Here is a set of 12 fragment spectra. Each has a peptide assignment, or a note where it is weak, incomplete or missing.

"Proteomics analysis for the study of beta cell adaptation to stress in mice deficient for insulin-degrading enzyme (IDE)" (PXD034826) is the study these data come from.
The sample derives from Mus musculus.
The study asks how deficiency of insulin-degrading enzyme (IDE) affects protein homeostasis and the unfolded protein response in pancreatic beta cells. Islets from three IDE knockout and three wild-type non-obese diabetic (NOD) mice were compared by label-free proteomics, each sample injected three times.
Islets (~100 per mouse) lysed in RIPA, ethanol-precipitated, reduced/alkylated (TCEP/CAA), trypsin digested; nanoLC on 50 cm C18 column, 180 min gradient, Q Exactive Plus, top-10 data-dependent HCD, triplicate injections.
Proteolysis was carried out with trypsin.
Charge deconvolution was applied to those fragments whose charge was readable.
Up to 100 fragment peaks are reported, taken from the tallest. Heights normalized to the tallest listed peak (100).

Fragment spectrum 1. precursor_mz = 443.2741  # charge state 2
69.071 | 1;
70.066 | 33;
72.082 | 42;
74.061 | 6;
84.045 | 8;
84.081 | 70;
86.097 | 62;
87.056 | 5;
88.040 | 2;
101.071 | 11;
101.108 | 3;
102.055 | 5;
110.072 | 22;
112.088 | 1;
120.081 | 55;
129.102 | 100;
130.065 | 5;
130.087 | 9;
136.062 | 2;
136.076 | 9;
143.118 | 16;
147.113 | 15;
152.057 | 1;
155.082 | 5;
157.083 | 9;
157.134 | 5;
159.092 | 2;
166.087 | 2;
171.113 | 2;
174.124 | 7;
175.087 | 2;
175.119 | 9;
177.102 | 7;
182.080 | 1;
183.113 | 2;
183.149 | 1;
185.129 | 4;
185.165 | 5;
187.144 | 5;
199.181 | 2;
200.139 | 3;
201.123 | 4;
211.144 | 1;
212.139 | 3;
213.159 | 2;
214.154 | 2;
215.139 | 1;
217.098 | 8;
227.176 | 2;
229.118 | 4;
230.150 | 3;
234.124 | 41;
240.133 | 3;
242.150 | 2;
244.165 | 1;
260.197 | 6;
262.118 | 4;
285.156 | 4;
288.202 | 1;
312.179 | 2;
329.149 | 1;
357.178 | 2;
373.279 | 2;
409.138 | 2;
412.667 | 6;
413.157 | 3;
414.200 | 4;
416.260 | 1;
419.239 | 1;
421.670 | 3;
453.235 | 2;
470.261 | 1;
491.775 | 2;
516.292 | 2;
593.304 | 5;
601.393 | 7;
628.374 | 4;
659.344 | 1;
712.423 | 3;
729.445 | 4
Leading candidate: [+57.0215]-VQEVLLK (medium, 75%); else something unlisted (very low, 25%)
Labelled peaks: 147.113 [y1] | 260.197 [y2] | 373.279 [y3] | 601.393 [y5] | 729.445 [y6] | 285.156 [b2] | 414.200 [b3] | 130.087 [y1-NH3] | 712.423 [y6-NH3] | 129.102 [a1] | 357.178 [int QEV] | 470.261 [int QEVL] | 72.082 [Imm-V] | 84.045 [Imm-E-H2O] | 84.081 [Imm-K-NH3] | 86.097 [Imm-L/I] | 101.071 [Imm-Q] | 101.108 [Imm-K] | 102.055 [Imm-E]

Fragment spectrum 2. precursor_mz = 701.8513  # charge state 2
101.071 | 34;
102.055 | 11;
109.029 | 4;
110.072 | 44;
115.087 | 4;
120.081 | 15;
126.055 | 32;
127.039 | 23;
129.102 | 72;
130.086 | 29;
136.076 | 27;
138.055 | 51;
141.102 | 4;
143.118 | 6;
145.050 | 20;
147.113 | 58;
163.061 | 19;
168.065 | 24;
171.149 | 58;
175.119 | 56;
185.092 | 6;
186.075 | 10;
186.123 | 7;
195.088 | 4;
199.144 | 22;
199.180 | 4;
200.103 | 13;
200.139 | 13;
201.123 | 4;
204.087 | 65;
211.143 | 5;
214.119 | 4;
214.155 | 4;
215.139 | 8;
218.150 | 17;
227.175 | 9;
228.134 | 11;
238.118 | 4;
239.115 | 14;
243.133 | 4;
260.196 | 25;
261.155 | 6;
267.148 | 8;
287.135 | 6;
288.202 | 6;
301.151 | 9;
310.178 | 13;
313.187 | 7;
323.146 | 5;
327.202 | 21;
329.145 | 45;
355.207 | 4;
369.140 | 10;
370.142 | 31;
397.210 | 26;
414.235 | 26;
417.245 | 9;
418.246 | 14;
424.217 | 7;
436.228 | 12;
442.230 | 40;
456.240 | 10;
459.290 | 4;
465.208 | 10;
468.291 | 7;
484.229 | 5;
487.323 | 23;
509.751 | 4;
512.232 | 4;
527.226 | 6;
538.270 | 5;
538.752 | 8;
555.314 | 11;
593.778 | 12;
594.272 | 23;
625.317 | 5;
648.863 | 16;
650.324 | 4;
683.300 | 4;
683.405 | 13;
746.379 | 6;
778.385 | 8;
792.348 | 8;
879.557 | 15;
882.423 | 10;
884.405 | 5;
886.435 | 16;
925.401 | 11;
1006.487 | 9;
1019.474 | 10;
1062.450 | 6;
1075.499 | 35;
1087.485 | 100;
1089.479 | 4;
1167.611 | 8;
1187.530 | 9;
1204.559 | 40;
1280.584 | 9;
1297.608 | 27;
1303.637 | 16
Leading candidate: VVQGHQ[+0.9840]QLDSYK (fairly high, 90%); else VVQGHQQ[+0.9840]LDSYK (very low, 5%)
Same sequence; the site is what is uncertain.
Labelled peaks (best match): 147.113 [y1] | 310.178 [y2] | 397.210 [y3] | 512.232 [y4] | 625.317 [y5] | 882.423 [y7] | 1019.474 [y8] | 538.752 [y9 2+] | 1204.559 [y10] | 1303.637 [y11] | 199.144 [b2] | 327.202 [b3] | 650.324 [b6] | 778.385 [b7] | 1006.487 [b9] | 129.102 [y1-H2O] | 130.086 [y1-NH3] | 1187.530 [y10-NH3] | 593.778 [y10-H2O 2+] | 594.272 [y10-NH3 2+] | 1075.499 [b10-H2O] | 538.270 [b10-H2O 2+] | 171.149 [a2] | 323.146 [int QGH] | 101.071 [Imm-Q] | 110.072 [Imm-H] | 136.076 [Imm-Y]

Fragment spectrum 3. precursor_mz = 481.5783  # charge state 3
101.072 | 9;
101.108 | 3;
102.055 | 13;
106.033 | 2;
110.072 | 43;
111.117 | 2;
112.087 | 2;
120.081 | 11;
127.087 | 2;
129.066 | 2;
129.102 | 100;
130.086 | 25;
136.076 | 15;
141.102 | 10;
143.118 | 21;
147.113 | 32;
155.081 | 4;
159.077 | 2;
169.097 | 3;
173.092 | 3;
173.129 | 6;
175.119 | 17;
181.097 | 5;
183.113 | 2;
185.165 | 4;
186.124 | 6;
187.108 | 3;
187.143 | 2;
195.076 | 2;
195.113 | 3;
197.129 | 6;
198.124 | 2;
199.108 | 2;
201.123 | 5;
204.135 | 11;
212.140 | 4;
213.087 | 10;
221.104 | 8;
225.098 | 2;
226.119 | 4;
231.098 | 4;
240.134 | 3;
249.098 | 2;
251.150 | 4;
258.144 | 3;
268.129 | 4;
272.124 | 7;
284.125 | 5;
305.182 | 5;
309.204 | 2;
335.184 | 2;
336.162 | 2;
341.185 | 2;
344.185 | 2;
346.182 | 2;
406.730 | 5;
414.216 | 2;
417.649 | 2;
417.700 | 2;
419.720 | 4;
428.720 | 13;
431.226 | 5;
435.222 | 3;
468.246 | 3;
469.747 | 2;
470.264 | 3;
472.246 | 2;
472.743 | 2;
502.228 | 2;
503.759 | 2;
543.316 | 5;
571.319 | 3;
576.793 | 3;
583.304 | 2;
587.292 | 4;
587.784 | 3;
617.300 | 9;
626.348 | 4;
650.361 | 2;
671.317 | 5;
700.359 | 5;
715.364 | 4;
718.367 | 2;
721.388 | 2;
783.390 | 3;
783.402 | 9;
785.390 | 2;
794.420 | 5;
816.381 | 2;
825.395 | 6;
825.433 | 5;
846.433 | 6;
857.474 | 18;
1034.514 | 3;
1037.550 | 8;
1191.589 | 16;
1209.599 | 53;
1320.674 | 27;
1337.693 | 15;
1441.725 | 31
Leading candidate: KGDVLHM[+57.0215]HYTGK (medium, 70%); else something unlisted (very low, 30%)
Labelled peaks: 147.113 [y1] | 204.135 [y2] | 305.182 [y3] | 468.246 [y4] | 186.124 [b2] | 650.361 [b6] | 419.720 [b7 2+] | 129.102 [y1-H2O] | 130.086 [y1-NH3] | 187.108 [y2-NH3] | 587.292 [y5-H2O] | 169.097 [b2-NH3] | 284.125 [b3-NH3] | 101.108 [a1] | 272.124 [int GDV] | 110.072 [Imm-H] | 136.076 [Imm-Y]

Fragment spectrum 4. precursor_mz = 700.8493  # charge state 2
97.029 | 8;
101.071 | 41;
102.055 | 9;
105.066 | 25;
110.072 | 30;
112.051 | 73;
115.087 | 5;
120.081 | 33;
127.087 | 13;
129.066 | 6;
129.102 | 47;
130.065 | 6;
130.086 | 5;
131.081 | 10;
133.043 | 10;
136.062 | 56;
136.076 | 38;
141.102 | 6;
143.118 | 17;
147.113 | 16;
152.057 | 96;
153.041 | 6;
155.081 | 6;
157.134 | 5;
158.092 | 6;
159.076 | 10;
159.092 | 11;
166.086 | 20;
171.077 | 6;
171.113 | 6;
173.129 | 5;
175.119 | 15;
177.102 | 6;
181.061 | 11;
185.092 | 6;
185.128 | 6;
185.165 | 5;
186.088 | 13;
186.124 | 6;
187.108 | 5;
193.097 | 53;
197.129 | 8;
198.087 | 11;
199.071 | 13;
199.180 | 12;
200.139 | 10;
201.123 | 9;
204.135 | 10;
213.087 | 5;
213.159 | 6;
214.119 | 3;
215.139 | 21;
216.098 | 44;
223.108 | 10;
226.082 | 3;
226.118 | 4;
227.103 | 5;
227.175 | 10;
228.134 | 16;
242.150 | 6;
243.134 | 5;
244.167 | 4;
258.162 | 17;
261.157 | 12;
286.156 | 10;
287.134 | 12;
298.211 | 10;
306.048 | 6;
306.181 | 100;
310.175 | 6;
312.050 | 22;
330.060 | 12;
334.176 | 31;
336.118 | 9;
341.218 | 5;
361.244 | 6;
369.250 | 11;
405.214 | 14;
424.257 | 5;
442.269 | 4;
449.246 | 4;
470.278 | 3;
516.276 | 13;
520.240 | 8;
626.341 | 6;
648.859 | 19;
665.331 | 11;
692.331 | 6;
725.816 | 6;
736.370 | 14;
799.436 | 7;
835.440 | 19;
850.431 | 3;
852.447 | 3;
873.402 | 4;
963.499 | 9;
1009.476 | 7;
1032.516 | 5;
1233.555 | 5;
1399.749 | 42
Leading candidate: SAQLQHAVQSQGF (low, 55%); else something unlisted (low, 45%)
Labelled peaks: 166.086 [y1] | 223.108 [y2] | 159.076 [b2] | 287.134 [b3] | 665.331 [b6] | 736.370 [b7] | 835.440 [b8] | 963.499 [b9] | 1032.516 [b10-H2O] | 131.081 [a2] | 692.331 [precursor-NH3 2+] | 101.071 [Imm-Q] | 110.072 [Imm-H] | 120.081 [Imm-F]

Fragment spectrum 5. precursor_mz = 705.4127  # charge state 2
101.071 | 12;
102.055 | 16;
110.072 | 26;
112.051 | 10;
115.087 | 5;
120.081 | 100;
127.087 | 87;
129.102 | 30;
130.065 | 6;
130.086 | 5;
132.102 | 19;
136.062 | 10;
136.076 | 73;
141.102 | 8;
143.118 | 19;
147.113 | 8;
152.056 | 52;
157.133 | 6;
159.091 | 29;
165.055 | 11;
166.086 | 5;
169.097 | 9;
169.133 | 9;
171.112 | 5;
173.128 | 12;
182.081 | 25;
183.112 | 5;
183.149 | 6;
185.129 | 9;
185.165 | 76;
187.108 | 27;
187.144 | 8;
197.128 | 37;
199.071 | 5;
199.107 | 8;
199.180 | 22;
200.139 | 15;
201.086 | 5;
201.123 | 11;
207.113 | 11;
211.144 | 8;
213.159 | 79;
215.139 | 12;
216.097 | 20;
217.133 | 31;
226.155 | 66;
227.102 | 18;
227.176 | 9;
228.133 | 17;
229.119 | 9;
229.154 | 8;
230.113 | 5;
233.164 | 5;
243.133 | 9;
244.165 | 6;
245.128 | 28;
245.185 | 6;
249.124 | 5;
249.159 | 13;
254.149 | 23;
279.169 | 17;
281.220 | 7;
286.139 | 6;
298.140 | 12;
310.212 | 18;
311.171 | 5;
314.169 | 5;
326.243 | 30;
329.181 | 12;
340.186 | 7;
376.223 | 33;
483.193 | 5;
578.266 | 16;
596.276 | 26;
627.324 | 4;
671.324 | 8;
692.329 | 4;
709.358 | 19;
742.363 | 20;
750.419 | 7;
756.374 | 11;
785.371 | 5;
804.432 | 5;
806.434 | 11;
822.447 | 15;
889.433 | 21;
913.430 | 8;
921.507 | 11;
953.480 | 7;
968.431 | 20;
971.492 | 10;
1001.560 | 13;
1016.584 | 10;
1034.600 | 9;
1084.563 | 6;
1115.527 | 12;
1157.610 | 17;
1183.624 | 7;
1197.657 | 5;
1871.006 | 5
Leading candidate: LVLIGSNHSLPFL (high, 99%)
Labelled peaks: 132.102 [y1] | 279.169 [y2] | 376.223 [y3] | 971.492 [y9] | 1084.563 [y10] | 1197.657 [y11] | 213.159 [b2] | 326.243 [b3] | 921.507 [b9] | 1034.600 [b10] | 953.480 [y9-H2O] | 1016.584 [b10-H2O] | 185.165 [a2] | 110.072 [Imm-H] | 120.081 [Imm-F]

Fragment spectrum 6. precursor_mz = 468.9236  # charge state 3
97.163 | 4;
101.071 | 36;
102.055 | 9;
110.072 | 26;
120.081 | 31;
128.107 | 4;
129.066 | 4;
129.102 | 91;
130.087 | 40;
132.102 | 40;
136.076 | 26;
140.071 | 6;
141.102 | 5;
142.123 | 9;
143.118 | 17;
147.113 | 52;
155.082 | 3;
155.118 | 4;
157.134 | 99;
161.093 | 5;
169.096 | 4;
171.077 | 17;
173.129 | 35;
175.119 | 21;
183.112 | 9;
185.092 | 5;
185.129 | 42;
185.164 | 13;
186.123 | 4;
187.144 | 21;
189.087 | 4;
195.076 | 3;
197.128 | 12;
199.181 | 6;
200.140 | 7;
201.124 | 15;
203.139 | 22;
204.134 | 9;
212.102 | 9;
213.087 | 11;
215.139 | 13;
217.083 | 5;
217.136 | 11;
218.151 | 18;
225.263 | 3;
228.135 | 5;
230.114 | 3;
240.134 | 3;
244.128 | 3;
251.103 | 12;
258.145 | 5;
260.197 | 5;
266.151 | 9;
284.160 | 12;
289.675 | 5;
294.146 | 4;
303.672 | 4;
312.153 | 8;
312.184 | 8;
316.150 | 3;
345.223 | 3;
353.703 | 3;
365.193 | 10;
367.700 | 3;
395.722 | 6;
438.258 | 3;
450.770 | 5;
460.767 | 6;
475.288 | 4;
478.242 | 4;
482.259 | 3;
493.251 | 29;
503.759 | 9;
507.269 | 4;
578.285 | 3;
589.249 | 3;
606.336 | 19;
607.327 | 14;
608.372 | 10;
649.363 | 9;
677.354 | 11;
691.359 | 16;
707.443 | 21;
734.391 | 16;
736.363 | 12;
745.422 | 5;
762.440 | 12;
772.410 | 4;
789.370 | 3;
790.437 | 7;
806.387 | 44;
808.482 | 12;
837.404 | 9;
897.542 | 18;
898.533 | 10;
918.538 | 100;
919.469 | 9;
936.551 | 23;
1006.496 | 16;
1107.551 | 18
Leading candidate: ALLTSIDSEKEAK (high, 99%)
Labelled peaks: 147.113 [y1] | 218.151 [y2] | 475.288 [y4] | 691.359 [y6] | 806.387 [y7] | 919.469 [y8] | 1006.496 [y9] | 503.759 [y9 2+] | 1107.551 [y10] | 185.129 [b2] | 129.102 [y1-H2O] | 130.087 [y1-NH3] | 200.140 [y2-H2O] | 201.124 [y2-NH3] | 789.370 [y7-NH3] | 157.134 [a2] | 316.150 [int SID] | 102.055 [Imm-E]

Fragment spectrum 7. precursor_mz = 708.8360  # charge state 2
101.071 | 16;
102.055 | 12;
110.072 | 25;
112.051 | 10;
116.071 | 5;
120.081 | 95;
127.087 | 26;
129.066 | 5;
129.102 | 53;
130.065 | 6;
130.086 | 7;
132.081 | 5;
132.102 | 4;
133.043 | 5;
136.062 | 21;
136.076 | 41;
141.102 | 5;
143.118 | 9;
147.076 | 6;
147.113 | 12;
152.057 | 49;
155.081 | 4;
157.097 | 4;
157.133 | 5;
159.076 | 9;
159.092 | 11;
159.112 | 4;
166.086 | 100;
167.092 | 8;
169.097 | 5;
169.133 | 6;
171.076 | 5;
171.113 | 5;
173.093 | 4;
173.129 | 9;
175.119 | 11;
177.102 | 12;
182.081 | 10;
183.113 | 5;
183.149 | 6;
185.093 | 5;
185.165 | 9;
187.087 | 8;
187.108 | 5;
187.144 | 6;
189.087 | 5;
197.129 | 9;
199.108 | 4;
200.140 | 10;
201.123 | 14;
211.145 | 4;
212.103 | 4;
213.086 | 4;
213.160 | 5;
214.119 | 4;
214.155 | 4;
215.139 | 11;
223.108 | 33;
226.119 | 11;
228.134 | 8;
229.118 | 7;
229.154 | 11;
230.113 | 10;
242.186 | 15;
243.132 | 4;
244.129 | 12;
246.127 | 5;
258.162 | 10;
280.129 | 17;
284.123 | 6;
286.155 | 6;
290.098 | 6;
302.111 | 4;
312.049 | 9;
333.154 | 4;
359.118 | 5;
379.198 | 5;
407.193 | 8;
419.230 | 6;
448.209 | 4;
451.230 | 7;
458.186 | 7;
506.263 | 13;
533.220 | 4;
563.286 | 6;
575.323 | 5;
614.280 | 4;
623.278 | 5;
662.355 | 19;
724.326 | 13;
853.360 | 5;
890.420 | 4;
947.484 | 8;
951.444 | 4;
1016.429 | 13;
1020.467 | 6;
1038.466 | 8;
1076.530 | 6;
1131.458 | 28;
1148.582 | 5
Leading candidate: DKYVGVSSDSVGGF (high, 99%)
Labelled peaks: 166.086 [y1] | 223.108 [y2] | 280.129 [y3] | 379.198 [y4] | 244.129 [b2] | 407.193 [b3] | 506.263 [b4] | 563.286 [b5] | 662.355 [b6] | 951.444 [b9] | 1038.466 [b10] | 226.119 [b2-H2O] | 1020.467 [b10-H2O] | 214.119 [int VGG] | 290.098 [int SSD] | 419.230 [int YVGV] | 120.081 [Imm-F] | 136.076 [Imm-Y]

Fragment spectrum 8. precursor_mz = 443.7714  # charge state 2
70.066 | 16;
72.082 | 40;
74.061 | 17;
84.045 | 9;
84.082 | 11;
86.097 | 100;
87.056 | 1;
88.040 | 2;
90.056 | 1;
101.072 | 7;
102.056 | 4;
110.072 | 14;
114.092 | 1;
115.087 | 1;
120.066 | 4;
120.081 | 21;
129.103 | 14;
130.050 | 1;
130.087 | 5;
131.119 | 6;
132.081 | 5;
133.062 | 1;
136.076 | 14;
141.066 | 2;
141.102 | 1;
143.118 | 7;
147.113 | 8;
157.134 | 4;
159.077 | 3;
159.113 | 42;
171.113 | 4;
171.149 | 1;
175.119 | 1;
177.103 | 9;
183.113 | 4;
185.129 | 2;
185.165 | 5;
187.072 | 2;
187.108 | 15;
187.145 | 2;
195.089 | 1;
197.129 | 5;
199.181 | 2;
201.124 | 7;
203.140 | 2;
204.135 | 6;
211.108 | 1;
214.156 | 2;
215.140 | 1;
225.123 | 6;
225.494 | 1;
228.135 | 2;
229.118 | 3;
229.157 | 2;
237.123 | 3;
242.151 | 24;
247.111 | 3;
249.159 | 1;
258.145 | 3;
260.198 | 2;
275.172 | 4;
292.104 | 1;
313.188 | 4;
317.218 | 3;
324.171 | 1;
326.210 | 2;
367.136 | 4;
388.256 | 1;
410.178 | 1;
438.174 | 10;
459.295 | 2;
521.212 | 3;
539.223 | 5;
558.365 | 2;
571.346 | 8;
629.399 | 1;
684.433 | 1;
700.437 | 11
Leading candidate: SVAAVALGAK (fairly high, 90%)
Labelled peaks: 147.113 [y1] | 275.172 [y3] | 388.256 [y4] | 459.295 [y5] | 558.365 [y6] | 629.399 [y7] | 700.437 [y8] | 187.108 [b2] | 258.145 [b3] | 129.103 [y1-H2O] | 130.087 [y1-NH3] | 201.124 [y2-NH3] | 159.113 [a2] | 143.118 [int VA-CO] | 157.134 [int AL-CO] | 171.113 [int VA] | 185.129 [int AL] | 242.151 [int VAA] | 313.188 [int AAVA] | 72.082 [Imm-V] | 84.082 [Imm-K-NH3] | 86.097 [Imm-L/I]

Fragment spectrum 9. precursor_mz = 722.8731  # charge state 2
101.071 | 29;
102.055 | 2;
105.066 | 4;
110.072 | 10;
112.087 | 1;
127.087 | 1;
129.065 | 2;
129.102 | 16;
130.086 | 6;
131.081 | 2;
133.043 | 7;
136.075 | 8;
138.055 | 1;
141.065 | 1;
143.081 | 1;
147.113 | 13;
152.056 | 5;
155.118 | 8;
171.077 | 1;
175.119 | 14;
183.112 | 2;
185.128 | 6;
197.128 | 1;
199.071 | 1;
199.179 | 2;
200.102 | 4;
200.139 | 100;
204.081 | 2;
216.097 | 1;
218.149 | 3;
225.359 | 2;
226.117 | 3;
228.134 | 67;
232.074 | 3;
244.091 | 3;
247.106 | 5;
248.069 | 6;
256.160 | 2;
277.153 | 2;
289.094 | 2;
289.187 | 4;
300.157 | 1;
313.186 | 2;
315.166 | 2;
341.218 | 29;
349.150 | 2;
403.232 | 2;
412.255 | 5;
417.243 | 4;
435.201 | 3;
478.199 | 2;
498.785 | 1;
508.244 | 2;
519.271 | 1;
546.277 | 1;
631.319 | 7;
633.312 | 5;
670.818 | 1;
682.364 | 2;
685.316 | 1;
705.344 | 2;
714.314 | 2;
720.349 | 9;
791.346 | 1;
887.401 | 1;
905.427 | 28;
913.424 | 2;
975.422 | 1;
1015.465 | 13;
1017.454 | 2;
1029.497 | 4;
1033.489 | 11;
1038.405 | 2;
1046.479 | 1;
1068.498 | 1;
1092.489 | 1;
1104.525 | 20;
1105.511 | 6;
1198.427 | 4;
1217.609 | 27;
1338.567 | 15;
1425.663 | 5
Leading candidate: [+57.0215]-AVLAQGQSSEQAAK (fairly high, 90%)
Labelled peaks: 147.113 [y1] | 218.149 [y2] | 289.187 [y3] | 417.243 [y4] | 633.312 [y6] | 720.349 [y7] | 905.427 [y9] | 1033.489 [y10] | 1104.525 [y11] | 1217.609 [y12] | 129.065 [b1] | 228.134 [b2] | 341.218 [b3] | 412.255 [b4] | 129.102 [y1-H2O] | 130.086 [y1-NH3] | 508.244 [y10-H2O 2+] | 101.071 [a1] | 200.139 [a2] | 143.081 [int AA] | 185.128 [int LA] | 200.102 [int AQ] | 216.097 [int QS] | 313.186 [int LAQ] | 102.055 [Imm-E]

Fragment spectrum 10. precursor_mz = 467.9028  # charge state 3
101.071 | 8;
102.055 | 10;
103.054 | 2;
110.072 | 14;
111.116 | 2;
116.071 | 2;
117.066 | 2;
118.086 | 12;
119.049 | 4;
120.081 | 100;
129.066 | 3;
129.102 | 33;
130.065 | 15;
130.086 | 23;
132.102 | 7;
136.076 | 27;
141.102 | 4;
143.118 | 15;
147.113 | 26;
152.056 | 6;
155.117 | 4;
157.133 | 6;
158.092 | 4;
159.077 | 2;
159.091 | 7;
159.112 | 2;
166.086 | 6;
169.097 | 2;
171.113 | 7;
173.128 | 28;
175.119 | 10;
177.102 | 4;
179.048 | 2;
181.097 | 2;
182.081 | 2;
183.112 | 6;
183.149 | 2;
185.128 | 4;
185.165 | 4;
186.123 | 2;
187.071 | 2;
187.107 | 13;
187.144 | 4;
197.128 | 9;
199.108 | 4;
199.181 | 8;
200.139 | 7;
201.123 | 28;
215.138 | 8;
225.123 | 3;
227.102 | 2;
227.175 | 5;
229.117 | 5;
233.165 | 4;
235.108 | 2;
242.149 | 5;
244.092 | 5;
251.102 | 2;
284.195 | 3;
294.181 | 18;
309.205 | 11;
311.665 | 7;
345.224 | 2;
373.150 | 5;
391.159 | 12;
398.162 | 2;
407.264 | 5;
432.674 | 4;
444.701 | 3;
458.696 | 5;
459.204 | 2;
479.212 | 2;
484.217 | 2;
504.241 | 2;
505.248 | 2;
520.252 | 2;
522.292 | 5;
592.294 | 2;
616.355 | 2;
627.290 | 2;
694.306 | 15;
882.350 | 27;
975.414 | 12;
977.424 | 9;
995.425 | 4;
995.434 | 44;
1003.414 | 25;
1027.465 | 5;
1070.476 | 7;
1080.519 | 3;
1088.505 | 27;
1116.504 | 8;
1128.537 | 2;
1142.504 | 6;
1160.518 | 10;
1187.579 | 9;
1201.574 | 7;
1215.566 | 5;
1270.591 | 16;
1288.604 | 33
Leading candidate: LSLLGGDSVDIFK with a calcium ion in place of two protons (+37.947 Da); the site is not settled (fairly high, 90%)
Labelled peaks: 147.113 [y1] | 294.181 [y2] | 407.264 [y3] | 522.292 [y4] | 975.414 [y9] | 1201.574 [y11] | 1288.604 [y12] | 201.123 [b2] | 694.306 [b7] | 995.434 [b10] | 129.102 [y1-H2O] | 130.086 [y1-NH3] | 1070.476 [y10-H2O] | 1270.591 [y12-H2O] | 183.112 [b2-H2O] | 977.424 [b10-H2O] | 173.128 [a2] | 143.118 [int LG-CO] | 159.112 [int SV-CO] | 169.097 [int SV-H2O] | 171.113 [int LG] | 187.107 [int SV] | 199.181 [int LL-CO] | 227.175 [int LL] | 229.117 [int DI] | 284.195 [int LLG] | 120.081 [Imm-F]

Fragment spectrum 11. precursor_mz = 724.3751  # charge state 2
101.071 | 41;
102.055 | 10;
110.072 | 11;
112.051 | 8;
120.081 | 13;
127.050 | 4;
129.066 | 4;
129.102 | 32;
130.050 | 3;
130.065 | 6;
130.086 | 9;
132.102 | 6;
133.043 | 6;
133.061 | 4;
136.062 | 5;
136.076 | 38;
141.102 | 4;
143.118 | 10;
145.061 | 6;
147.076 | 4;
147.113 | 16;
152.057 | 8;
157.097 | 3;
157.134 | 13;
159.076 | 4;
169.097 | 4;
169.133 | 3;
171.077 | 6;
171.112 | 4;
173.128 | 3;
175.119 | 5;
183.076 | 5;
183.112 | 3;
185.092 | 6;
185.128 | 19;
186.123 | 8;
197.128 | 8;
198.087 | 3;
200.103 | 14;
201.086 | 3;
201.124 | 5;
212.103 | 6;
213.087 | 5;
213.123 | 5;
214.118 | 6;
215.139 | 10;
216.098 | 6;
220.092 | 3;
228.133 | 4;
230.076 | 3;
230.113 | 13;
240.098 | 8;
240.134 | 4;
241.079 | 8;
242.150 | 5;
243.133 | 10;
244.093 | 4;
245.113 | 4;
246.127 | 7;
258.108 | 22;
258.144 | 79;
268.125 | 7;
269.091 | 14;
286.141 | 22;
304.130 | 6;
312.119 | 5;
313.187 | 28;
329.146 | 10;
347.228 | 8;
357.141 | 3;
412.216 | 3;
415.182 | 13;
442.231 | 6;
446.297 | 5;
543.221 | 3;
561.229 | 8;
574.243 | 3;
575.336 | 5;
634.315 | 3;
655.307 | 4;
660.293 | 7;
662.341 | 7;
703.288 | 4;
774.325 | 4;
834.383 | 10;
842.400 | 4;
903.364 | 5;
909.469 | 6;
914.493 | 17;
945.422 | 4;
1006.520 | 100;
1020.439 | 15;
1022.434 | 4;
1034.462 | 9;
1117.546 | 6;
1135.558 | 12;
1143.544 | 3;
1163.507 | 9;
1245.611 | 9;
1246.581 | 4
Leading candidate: IAQEPGNYEVSIK (high, 99%)
Labelled peaks: 147.113 [y1] | 347.228 [y3] | 446.297 [y4] | 575.336 [y5] | 909.469 [y8] | 1006.520 [y9] | 1135.558 [y10] | 185.128 [b2] | 313.187 [b3] | 442.231 [b4] | 129.102 [y1-H2O] | 130.086 [y1-NH3] | 1117.546 [y10-H2O] | 1245.611 [y11-H2O] | 1246.581 [y11-NH3] | 157.134 [a2] | 329.146 [int AQE] | 561.229 [int PGNYE] | 660.293 [int PGNYEV] | 101.071 [Imm-Q] | 102.055 [Imm-E] | 136.076 [Imm-Y]

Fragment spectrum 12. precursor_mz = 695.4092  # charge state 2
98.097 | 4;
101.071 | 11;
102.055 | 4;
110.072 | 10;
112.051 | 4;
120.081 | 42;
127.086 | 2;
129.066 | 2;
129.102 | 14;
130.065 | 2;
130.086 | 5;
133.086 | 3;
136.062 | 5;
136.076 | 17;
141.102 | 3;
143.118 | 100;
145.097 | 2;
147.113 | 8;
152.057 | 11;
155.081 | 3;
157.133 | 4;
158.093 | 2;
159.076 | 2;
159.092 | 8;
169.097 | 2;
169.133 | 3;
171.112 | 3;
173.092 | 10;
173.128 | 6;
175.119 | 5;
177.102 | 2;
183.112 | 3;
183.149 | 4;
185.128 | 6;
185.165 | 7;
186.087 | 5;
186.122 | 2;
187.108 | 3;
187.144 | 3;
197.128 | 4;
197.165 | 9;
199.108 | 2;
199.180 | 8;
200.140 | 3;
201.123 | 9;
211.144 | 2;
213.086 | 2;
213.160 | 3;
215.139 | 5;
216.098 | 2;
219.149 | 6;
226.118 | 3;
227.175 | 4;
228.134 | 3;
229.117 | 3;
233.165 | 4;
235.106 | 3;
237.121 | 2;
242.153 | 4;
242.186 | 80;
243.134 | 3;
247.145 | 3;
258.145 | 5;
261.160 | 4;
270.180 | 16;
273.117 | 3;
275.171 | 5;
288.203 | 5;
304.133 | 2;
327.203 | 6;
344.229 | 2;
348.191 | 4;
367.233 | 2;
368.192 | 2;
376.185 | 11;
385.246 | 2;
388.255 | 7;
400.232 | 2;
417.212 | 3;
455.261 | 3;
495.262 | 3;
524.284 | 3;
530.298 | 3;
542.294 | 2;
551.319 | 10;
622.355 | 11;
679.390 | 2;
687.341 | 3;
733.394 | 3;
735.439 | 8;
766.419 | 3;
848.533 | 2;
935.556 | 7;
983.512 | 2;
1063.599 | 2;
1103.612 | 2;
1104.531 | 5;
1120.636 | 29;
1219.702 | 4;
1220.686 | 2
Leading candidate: [+57.0215]-LVGQSIIAYLQK (fairly high, 85%); else something unlisted (very low, 15%)
Labelled peaks: 147.113 [y1] | 275.171 [y2] | 388.255 [y3] | 551.319 [y4] | 622.355 [y5] | 735.439 [y6] | 935.556 [y8] | 1120.636 [y10] | 1219.702 [y11] | 171.112 [b1] | 270.180 [b2] | 327.203 [b3] | 455.261 [b4] | 542.294 [b5] | 129.102 [y1-H2O] | 130.086 [y1-NH3] | 258.145 [y2-NH3] | 1103.612 [y10-NH3] | 524.284 [b5-H2O] | 143.118 [a1] | 242.186 [a2] | 157.133 [int IA-CO] | 158.093 [int GQ-CO] | 173.128 [int SI-CO] | 183.112 [int SI-H2O] | 185.128 [int IA] | 186.087 [int GQ] | 199.180 [int II-CO] | 201.123 [int SI] | 216.098 [int QS] | 227.175 [int II] | 235.106 [int AY] | 273.117 [int GQS] | 348.191 [int IAY] | 385.246 [int SIIA] | 101.071 [Imm-Q] | 136.076 [Imm-Y]